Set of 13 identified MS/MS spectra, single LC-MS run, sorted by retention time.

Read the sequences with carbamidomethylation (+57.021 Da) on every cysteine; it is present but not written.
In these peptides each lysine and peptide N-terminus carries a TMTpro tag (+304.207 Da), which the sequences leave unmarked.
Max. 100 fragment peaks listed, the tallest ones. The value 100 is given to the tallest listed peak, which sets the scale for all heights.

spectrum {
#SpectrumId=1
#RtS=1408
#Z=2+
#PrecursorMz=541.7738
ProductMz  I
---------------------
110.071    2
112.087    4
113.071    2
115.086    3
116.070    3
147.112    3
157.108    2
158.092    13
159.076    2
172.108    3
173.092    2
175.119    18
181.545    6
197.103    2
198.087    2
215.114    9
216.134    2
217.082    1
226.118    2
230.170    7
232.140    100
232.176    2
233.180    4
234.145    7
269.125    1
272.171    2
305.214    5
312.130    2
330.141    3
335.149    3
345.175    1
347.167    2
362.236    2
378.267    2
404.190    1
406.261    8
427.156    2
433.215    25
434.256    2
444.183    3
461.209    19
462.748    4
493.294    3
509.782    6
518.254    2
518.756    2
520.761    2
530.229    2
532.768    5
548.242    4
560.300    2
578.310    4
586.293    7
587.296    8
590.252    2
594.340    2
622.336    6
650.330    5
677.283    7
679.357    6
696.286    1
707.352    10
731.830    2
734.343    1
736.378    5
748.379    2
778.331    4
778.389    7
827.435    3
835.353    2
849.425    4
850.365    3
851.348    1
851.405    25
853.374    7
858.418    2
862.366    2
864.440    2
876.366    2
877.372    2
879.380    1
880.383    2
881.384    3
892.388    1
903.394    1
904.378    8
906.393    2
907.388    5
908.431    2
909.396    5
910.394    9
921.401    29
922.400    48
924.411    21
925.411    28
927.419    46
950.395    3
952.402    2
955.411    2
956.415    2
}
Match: TSEGGDGR
Confidence: 99%
Source protein: Histone-lysine N-methyltransferase SETDB1 (Setdb1, O88974); Location: 1023-1030
Peak identities:
mz,ion
112.087,imm. R-NH3
157.108,y1-H2O+
158.092,y1-NH3+
175.119,y1+
215.114,y2-NH3+
232.140,y2+
305.214,intact tag
330.141,y3-NH3+
347.167,y3+
378.267,a1+
404.190,y4+
406.261,b1+
444.183,y5-NH3+
461.209,y5+
493.294,b2+
532.768,p-H2O++
590.252,y6+
594.340,a3+
622.336,b3+
677.283,y7+
679.357,b4+
736.378,b5+
851.405,b6+
908.431,b7+

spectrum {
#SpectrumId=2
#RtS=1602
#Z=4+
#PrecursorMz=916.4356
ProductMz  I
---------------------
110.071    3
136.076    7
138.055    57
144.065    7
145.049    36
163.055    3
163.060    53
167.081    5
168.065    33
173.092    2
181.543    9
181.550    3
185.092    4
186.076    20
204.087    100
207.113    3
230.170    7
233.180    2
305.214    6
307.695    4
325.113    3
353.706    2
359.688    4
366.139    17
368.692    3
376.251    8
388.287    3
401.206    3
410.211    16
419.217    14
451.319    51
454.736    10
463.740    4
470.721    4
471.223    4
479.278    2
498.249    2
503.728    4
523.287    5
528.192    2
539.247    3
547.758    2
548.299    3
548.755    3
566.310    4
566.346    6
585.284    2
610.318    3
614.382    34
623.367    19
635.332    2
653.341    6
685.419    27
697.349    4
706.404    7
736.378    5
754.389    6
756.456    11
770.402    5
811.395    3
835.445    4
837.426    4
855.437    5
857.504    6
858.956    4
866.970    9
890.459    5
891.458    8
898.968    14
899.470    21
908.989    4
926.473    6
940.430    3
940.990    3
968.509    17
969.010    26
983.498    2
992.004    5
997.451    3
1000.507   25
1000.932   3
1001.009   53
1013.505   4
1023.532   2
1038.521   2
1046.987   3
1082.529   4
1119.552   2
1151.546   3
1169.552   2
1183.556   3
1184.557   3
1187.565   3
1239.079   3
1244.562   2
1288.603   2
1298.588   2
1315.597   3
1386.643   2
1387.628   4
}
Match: SSSSTTASSSPSTVVHSAHSEAADSTEM(ox)GDK
Confidence: 99%
Source protein: MAP kinase-activating death domain protein (Madd, Q80U28); Location: 699-729
Peak identities:
mz,ion
110.071,imm. H
305.214,intact tag
451.319,y1+
479.278,b2+
548.299,b3-H2O+
566.310,b3+
566.346,y2+
623.367,y3+
635.332,b4-H2O+
653.341,b4+
706.404,y4-CH4SO+
736.378,b5-H2O+
754.389,b5+
770.402,y4+
835.445,y5-CH4SO+
837.426,b6-H2O+
855.437,b6+
926.473,b7+
1013.505,b8+
1023.532,y7-CH4SO+
1082.529,b9-H2O+
1169.552,b10-H2O+
1187.565,b10+
1288.603,b24++

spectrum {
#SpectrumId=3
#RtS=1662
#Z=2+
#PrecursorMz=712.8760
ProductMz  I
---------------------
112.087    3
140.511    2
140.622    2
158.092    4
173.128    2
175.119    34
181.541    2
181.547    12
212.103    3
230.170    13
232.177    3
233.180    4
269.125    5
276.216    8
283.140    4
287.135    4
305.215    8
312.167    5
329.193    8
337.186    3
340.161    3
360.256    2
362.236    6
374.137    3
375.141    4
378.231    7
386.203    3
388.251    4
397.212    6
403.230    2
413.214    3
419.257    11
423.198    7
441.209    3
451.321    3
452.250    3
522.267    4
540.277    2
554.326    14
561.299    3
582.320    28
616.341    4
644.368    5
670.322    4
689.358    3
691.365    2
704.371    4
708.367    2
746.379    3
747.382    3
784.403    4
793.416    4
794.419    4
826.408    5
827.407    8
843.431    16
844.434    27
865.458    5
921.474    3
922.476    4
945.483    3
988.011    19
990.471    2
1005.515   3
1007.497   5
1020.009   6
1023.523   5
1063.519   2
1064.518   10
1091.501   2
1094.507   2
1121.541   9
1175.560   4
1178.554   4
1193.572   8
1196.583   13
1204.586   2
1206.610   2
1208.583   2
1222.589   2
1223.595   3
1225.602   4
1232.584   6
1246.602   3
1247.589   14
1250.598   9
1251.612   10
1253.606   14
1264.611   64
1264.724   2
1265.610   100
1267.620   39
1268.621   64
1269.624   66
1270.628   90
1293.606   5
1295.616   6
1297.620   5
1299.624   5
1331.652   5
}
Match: GGYPGGAGTVER
Confidence: 99%
Source protein: Frizzled-1 (Fzd1, O70421); Location: 255-266
Peak identities:
mz,ion
112.087,imm. R-NH3
158.092,y1-NH3+
175.119,y1+
287.135,y2-NH3+
305.215,intact tag
362.236,b1+
386.203,y3-NH3+
403.230,y3+
413.214,y9-H2O++
419.257,b2+
554.326,a3+
561.299,y5+
582.320,b3+
689.358,y7+
746.379,y8+
793.416,b6+
826.408,y9-NH3+
843.431,y9+
921.474,b8+
1063.519,y11+

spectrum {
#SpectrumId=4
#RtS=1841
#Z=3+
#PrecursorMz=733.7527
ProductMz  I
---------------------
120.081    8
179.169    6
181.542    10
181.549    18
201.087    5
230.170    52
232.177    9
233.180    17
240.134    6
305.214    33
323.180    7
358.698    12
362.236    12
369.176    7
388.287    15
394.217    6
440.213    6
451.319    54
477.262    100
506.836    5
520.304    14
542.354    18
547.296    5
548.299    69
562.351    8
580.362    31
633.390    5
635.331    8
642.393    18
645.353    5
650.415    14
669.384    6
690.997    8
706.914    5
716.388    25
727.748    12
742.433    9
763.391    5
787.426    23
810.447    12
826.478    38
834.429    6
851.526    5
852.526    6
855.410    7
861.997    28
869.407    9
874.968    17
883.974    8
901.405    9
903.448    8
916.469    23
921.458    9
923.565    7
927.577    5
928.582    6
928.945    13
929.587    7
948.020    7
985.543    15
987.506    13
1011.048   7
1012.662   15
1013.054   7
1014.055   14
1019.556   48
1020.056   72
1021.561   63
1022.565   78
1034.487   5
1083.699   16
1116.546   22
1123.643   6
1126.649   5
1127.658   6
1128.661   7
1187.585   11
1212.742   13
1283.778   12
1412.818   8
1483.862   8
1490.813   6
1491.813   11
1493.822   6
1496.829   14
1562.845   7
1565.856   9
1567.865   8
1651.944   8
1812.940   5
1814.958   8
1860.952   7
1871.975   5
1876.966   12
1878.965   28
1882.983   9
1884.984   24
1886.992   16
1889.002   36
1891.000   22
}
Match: GDAPAAEAEAKEK
Confidence: 99%
Source protein: Neuromodulin (Gap43, P06837); Location: 57-69
Peak identities:
mz,ion
201.087,internal-AE
240.134,internal-APA
305.214,intact tag
362.236,b1+
369.176,internal-PAAE
440.213,internal-PAAEA
451.319,y1+
477.262,b2+
506.836,y3++
520.304,a3+
542.354,y4++
548.299,b3+
562.351,y2-H2O+
580.362,y2+
633.390,y6-H2O++
642.393,y6++
645.353,b4+
706.914,y7++
716.388,b5+
727.748,p-H2O+++
742.433,y8++
787.426,b6+
810.447,b11++
826.478,y10++
861.997,y11++
874.968,b12++
916.469,b7+
987.506,b8+
1012.662,y3+
1083.699,y4+
1116.546,b9+
1187.585,b10+
1212.742,y5+
1283.778,y6+
1412.818,y7+
1483.862,y8+
1651.944,y10+
Probably mixed in: NTDQASMPDNTAAQK/3 at m/z 734.04, with b3+ 635.331, y3+ 650.415, b4+ 763.391, b5+ 834.429, b6+ 921.458

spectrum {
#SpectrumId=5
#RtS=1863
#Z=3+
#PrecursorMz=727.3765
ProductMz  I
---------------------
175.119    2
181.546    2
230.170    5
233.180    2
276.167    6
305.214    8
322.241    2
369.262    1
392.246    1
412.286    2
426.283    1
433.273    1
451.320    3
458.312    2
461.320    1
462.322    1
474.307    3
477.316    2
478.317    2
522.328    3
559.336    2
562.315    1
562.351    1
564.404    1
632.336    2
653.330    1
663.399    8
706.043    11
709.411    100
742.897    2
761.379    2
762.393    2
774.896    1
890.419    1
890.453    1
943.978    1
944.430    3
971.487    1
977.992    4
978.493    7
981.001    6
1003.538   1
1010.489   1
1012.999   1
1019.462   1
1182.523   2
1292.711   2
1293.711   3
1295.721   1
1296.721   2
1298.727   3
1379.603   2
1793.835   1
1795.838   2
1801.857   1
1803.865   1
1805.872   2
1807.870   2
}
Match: KNM(ox)YEEEINETR
Confidence: 90%
Source protein: Lamin-B1 (Lmnb1, P14733); Location: 210-221
Peak identities:
mz,ion
175.119,y1+
276.167,y2+
305.214,intact tag
369.262,b1++
426.283,b2++
632.336,y5+
706.043,p-CH4SO+++
761.379,y6+
774.896,b7++
890.419,y7+
943.978,b10-H2O++
1019.462,y8+
1182.523,y9+
1379.603,y11-CH4SO+

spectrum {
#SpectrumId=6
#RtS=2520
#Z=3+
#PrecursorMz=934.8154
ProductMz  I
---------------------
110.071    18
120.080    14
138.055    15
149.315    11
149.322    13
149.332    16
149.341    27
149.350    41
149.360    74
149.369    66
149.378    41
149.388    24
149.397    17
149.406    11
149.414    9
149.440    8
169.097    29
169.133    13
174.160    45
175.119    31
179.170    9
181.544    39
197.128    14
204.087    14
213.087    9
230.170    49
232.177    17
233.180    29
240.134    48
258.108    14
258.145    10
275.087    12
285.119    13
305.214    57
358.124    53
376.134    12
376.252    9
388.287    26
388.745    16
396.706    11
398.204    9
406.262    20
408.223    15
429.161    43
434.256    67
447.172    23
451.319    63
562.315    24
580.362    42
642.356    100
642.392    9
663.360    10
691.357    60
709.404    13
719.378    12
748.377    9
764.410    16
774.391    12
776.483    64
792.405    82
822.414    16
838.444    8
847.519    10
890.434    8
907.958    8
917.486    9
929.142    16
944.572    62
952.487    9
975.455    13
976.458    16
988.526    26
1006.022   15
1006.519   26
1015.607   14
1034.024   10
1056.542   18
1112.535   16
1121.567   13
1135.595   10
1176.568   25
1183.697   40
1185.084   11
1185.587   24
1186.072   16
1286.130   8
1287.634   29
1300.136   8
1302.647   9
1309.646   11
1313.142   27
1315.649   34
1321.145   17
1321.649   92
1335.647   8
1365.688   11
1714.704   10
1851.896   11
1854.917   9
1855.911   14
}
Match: EQETPVFTELSRENEEEK
Confidence: 99%
Source protein: DNA/RNA-binding protein KIN17 (Kin, Q8K339); Location: 185-202
Peak identities:
mz,ion
120.080,imm. F
305.214,intact tag
406.262,a1+
434.256,b1+
451.319,y1+
562.315,b2+
580.362,y2+
663.360,a3+
691.357,b3+
709.404,y3+
719.378,y9++
764.410,a4+
774.391,b4-H2O+
792.405,b4+
838.444,y4+
907.958,y12++
929.142,p-NH3+++
952.487,y5+
988.526,b6+
1006.022,y14++
1006.519,y14++ iso1
1056.542,y15++
1135.595,b7+
1176.568,b17++
1185.084,y17++
1185.587,y17++ iso1
1365.688,b9+

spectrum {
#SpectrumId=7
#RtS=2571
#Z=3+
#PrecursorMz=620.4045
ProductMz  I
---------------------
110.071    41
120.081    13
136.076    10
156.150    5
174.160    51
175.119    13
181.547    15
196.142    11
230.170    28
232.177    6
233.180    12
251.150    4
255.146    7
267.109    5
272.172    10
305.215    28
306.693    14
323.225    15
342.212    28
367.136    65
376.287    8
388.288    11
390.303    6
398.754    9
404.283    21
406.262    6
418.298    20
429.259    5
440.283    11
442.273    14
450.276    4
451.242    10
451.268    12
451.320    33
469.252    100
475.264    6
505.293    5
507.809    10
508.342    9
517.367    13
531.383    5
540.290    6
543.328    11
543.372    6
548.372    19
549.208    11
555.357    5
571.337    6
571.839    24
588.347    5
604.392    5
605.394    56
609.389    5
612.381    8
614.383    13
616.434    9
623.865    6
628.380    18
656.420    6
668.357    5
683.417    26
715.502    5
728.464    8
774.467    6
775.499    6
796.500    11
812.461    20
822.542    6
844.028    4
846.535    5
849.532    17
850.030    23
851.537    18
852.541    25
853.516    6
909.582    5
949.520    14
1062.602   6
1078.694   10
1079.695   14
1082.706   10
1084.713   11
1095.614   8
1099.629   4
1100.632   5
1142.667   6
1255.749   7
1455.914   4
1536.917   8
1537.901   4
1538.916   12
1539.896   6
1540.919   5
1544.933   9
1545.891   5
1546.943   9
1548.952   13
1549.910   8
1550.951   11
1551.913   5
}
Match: VIVVTIRPEPK
Confidence: 90%
Source protein: Adhesion G protein-coupled receptor B3 (Adgrb3, Q80ZF8); Location: 787-797
Peak identities:
mz,ion
305.215,intact tag
376.287,a1+
404.283,b1+
451.320,y1+
517.367,b2+
543.372,b7++
548.372,y2+
616.434,b3+
656.420,b9++
715.502,b4+
728.464,y10++
774.467,y4+
1455.914,y10+

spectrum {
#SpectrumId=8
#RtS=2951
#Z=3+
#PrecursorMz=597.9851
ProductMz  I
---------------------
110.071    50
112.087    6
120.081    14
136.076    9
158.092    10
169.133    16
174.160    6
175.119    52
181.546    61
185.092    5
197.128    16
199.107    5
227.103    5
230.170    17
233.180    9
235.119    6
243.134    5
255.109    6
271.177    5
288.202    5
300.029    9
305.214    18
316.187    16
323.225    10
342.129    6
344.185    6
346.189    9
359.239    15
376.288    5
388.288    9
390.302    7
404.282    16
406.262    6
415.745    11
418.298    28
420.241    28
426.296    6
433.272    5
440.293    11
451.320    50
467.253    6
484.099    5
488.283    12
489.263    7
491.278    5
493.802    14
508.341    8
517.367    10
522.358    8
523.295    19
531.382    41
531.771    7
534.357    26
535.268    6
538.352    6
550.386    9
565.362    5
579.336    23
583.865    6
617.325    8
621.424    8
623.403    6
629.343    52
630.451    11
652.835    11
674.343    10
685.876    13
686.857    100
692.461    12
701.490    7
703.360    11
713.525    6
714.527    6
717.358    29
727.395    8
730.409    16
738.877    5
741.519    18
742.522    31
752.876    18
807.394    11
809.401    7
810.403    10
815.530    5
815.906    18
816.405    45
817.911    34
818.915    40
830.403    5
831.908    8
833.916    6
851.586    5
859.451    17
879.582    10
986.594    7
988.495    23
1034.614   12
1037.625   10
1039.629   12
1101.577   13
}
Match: DDRIEELEEALR
Confidence: 99%
Source protein: ELKS/Rab6-interacting/CAST family member 1 (Erc1, Q99MI1); Location: 840-851
Peak identities:
mz,ion
112.087,imm. R-NH3
158.092,y1-NH3+
175.119,y1+
271.177,y2-NH3+
288.202,y2+
305.214,intact tag
346.189,b3++
359.239,y3+
420.241,b1+
467.253,b5++
488.283,y4+
531.771,b6++
535.268,b2+
617.325,y5+
629.343,y10++
652.835,b8++
674.343,b3-NH3+
686.857,y11++
717.358,b9++
730.409,y6+
752.876,b10++
859.451,y7+
988.495,y8+
1101.577,y9+
Probably mixed in: VLIANNGIAAVK/3 at m/z 597.72, with y1+ 451.320, b2+ 517.367, y2+ 550.386, y3+ 621.424, b3+ 630.451, y4+ 692.461, b4+ 701.490, b5+ 815.530, b7+ 986.594

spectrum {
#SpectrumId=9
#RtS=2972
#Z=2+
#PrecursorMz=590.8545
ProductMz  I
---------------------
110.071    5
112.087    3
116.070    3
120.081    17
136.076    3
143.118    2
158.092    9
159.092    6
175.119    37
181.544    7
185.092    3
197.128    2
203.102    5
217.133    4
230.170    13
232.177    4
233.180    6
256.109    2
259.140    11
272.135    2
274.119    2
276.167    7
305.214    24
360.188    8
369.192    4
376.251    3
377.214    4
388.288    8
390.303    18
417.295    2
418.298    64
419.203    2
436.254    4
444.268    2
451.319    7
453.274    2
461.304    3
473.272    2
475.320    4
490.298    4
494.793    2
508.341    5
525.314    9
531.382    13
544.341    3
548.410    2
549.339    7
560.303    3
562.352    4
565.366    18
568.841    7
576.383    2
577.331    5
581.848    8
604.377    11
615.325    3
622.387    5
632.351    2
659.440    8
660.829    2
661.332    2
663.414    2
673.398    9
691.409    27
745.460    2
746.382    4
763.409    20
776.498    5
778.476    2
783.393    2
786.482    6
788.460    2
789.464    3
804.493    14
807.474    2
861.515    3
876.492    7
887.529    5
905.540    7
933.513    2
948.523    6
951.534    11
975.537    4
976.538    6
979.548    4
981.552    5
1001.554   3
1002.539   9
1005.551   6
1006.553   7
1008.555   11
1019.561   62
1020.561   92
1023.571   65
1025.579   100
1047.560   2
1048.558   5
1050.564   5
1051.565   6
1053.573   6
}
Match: LWSLTTR
Confidence: 99%
Source protein: Probable leucine--tRNA ligase, mitochondrial (Lars2, Q8VDC0); Location: 694-700
Peak identities:
mz,ion
112.087,imm. R-NH3
158.092,y1-NH3+
159.092,imm. W
175.119,y1+
259.140,y2-NH3+
276.167,y2+
305.214,intact tag
360.188,y3-NH3+
377.214,y3+
390.303,a1+
418.298,b1+
473.272,y4-NH3+
490.298,y4+
560.303,y5-NH3+
576.383,a2+
577.331,y5+
581.848,p-H2O++
604.377,b2+
663.414,a3+
673.398,b3-H2O+
691.409,b3+
746.382,y6-NH3+
763.409,y6+
776.498,a4+
786.482,b4-H2O+
804.493,b4+
887.529,b5-H2O+
905.540,b5+

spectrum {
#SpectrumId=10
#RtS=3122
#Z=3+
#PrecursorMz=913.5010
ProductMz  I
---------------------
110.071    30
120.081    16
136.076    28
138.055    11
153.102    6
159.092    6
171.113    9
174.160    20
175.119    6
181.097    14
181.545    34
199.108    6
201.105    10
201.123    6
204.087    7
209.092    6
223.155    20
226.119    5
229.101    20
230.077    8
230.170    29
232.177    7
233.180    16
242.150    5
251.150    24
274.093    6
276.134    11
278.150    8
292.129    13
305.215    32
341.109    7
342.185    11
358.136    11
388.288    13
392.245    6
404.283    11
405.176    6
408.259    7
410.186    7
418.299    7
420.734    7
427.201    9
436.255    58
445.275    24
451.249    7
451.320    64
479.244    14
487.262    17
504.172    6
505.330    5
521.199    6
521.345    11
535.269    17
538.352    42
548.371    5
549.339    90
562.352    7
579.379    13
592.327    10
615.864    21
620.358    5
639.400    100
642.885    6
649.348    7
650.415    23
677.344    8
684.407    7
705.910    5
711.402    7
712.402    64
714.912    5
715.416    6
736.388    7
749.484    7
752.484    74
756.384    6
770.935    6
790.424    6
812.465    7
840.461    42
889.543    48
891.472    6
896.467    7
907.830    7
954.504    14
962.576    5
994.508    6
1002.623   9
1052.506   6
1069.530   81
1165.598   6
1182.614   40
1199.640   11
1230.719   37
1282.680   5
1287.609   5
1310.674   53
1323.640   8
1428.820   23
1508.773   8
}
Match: MLYQNDLQPTPMLHLTSK
Confidence: 99%
Source protein: Contactin-2 (Cntn2, Q61330); Location: 951-968
Peak identities:
mz,ion
110.071,imm. H
136.076,imm. Y
171.113,internal-PT-CO
181.097,internal-PT-H2O
199.108,internal-PT
201.105,internal-PM-CO
223.155,internal-LH-CO
226.119,internal-QP
229.101,internal-PM
230.077,internal-ND
242.150,internal-LQ
251.150,internal-LH
292.129,internal-YQ
305.215,intact tag
342.185,internal-PML
358.136,internal-QND
408.259,a1+
427.201,internal-PTPM
436.255,b1+
445.275,y5++
451.320,y1+
479.244,internal-PMLH
521.199,internal-YQND
521.345,a2+
538.352,y2+
549.339,b2+
592.327,internal-PMLHL
615.864,y8++
639.400,y3+
677.344,internal-PTPMLH
684.407,a3+
705.910,y10-H2O++
712.402,b3+
714.912,y10++
715.416,y10++ iso1
752.484,y4+
812.465,a4+
840.461,b4+
889.543,y5+
907.830,p-NH3+++
954.504,b5+
1002.623,y6+
1052.506,b6-NH3+
1069.530,b6+
1165.598,b7-NH3+
1182.614,b7+
1230.719,y8+
1282.680,a8+
1310.674,b8+
1428.820,y10+
1508.773,b10+

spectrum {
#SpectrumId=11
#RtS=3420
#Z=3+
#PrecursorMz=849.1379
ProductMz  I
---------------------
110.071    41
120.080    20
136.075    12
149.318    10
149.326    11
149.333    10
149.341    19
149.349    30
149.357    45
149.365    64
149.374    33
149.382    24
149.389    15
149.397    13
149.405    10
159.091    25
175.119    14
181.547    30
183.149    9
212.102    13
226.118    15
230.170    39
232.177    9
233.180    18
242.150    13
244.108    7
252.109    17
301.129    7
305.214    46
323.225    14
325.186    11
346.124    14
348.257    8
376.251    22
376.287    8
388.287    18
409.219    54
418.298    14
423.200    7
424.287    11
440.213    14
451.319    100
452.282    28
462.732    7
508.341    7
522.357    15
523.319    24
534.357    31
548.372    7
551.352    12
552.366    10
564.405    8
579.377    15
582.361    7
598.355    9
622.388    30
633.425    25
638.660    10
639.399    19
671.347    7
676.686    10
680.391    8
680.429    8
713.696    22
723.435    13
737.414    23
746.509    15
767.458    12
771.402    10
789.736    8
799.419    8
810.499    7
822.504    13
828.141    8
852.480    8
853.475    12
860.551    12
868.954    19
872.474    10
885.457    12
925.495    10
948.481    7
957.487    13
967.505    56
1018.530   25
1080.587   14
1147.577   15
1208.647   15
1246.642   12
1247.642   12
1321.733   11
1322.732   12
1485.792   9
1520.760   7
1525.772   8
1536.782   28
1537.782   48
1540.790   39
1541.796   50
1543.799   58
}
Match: AFVTEDIQLYHNLVM(ox)K
Confidence: 99%
Source protein: Selenoprotein M (Selenom, Q8VHC3); Location: 58-73
Peak identities:
mz,ion
110.071,imm. H
120.080,imm. F
136.075,imm. Y
305.214,intact tag
346.124,internal-TED
348.257,a1+
376.251,b1+
451.319,y1+
523.319,b2+
534.357,y2-CH4SO+
598.355,y2+
622.388,b3+
633.425,y3-CH4SO+
680.391,y3-NH3+
723.435,b4+
746.509,y4-CH4SO+
852.480,b5+
860.551,y5-CH4SO+
967.505,b6+
1080.587,b7+
1208.647,b8+
1321.733,b9+
1322.732,b9+ iso1

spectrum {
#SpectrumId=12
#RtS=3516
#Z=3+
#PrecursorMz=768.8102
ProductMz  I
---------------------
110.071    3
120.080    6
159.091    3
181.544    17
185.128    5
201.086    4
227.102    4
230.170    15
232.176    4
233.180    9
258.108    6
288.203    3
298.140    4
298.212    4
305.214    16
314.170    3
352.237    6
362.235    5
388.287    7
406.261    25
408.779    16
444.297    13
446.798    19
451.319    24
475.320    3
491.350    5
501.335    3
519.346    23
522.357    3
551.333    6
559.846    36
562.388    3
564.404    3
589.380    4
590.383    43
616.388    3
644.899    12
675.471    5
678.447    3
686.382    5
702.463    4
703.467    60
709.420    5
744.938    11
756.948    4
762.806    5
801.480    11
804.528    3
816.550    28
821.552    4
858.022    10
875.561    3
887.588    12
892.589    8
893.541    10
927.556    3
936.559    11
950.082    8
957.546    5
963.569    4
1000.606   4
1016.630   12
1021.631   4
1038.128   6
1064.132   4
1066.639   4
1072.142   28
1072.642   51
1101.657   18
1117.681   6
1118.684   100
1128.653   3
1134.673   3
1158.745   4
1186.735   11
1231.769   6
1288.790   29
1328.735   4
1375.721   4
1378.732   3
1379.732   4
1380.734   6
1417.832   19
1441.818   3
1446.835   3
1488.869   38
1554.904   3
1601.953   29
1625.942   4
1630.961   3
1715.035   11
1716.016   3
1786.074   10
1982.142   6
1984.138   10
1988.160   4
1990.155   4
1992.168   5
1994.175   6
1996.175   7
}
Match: TIAIIAEGIPEALTRK
Confidence: 99%
Source protein: ATP-citrate synthase (Acly, Q91V92); Location: 583-598
Peak identities:
mz,ion
185.128,internal-IA
201.086,internal-AE
227.102,internal-PE
258.108,internal-AEG
298.140,internal-PEA
298.212,internal-IAI
305.214,intact tag
314.170,internal-IAE
406.261,b1+
446.798,y5++
451.319,y1+
491.350,a2+
501.335,b2-H2O+
519.346,b2+
551.333,y7-NH3++
559.846,y7++
562.388,a3+
590.383,b3+
616.388,y8++
644.899,y9++
675.471,a4+
703.467,b4+
709.420,y10++
744.938,y11++
762.806,p-H2O+++
801.480,y12++
804.528,y4-NH3+
816.550,b5+
821.552,y4+
858.022,y13++
875.561,y5-NH3+
887.588,b6+
892.589,y5+
893.541,y14++
927.556,b15++
950.082,y15++
1016.630,b7+
1021.631,y6+
1101.657,y7-NH3+
1118.684,y7+
1158.745,a9+
1186.735,b9+
1231.769,y8+
1288.790,y9+
1417.832,y10+
1488.869,y11+
1601.953,y12+
1715.035,y13+
1786.074,y14+

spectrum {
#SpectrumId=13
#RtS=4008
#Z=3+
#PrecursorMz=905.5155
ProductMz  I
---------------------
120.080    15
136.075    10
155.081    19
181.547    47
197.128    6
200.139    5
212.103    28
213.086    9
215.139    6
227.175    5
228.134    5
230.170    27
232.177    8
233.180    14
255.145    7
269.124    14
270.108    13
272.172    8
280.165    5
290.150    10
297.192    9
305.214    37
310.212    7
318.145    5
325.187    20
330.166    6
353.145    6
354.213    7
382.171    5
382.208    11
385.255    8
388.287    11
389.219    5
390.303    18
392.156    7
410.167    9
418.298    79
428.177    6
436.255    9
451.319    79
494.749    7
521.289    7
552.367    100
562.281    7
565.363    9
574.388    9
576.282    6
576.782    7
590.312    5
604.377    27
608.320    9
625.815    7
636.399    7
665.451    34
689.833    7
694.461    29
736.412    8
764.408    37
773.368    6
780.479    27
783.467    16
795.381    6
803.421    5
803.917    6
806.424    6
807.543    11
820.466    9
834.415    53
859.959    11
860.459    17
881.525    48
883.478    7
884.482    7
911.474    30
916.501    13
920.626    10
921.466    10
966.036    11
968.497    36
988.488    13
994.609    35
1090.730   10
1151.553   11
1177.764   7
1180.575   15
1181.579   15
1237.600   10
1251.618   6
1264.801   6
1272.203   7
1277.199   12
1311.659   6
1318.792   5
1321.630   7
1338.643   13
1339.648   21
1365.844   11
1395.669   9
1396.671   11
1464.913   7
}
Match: SESPEPGYVVTSSGLLLPVLLPR
Confidence: 90%
Source protein: Alsin (Als2, Q920R0); Location: 1456-1478
Peak identities:
mz,ion
136.075,imm. Y
255.145,y2-NH3+
272.172,y2+
305.214,intact tag
385.255,y3+
521.289,b2+
590.312,b3-H2O+
608.320,b3+
694.461,y6+
806.424,a5+
807.543,y7+
834.415,b5+
920.626,y8+
988.488,b7+
1090.730,y10+
1151.553,b8+
1177.764,y11+
1264.801,y12+
1365.844,y13+
1464.913,y14+

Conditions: Sample origin: Mus musculus. Experimental condition: material: cerebellum; tmt mix: wild type and Fmr1 knockout. Cleavage enzyme: trypsin. Recorded with HCD fragmentation (instrument: Orbitrap Eclipse).